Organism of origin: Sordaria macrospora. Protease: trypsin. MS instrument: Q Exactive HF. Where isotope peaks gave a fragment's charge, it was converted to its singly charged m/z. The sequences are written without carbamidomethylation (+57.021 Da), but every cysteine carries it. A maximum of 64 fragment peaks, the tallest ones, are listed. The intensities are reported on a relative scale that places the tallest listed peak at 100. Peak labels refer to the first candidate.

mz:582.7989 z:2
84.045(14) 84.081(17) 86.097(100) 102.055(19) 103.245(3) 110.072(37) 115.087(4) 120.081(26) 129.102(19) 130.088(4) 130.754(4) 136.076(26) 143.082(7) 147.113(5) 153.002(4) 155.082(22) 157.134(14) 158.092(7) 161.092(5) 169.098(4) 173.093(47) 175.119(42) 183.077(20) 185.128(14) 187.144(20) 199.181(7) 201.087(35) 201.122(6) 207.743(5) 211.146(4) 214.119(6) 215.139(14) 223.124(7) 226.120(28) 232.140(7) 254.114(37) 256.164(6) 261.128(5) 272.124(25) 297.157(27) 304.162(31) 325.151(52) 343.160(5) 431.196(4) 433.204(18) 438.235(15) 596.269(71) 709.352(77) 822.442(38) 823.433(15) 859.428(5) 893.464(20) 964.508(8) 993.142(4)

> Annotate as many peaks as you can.
84.045 is imm(E-H2O); 86.097 is imm(L/I); 102.055 is a1; 115.087 is int. AA-CO; 136.076 is imm(Y); 143.082 is int. AA; 157.134 is int. AL-CO; 158.092 is y1-NH3; 173.093 is a2; 175.119 is y1; 183.077 is b2-H2O; 185.128 is int. AL; 201.087 is b2; 214.119 is int. AAA; 254.114 is b3-H2O; 256.164 is int. AAL; 272.124 is b3; 304.162 is y2; 325.151 is b4-H2O; 343.160 is b4; 433.204 is y3; 438.235 is b5-H2O; 596.269 is y4; 709.352 is y5; 822.442 is y6; 893.464 is y7; 964.508 is y8

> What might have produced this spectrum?
1. EAAALLYEER | 99%

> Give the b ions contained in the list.
b2, b3 and b4.

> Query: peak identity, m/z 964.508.
Identity of m/z 964.508: y8 - the last 8 residues (AALLYEER), charge 1+.